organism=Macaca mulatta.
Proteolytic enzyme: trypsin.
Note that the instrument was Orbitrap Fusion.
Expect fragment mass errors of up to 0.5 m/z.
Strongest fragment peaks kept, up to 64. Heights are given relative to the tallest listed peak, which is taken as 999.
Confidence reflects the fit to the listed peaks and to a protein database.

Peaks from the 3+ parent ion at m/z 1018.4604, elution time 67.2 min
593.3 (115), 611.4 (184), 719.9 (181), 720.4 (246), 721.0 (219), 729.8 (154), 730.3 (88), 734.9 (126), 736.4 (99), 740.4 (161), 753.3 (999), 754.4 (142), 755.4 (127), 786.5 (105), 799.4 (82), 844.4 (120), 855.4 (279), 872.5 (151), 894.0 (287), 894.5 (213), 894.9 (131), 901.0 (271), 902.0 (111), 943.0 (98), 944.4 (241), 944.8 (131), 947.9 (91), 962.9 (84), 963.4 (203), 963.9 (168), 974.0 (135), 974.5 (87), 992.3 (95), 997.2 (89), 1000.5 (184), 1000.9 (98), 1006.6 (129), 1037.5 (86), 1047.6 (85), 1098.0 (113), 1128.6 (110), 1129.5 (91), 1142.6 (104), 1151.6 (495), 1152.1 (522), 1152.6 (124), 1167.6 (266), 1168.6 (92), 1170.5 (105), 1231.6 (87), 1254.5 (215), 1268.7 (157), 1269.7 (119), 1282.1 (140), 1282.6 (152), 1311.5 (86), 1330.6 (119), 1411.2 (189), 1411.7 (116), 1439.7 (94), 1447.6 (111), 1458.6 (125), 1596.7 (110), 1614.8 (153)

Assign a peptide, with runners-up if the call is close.
[+304.2071]-C[+57.0215]GAC[+57.0215]PPGYSGNGIQC[+57.0215]TDVDEC[+57.0215]K[+304.2071]
Estimated confidence: 99%

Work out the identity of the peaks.
b3 593.3, y2 611.4, y9^2 729.8, y3 740.4, b4 753.3, b4 13C 754.4, y10^2 786.5, y4 855.4, y14^2 944.4, b8 1167.6, b8 13C 1168.6, y7 1170.5, b9 1254.5, b10 1311.5, y8 1330.6, y9 1458.6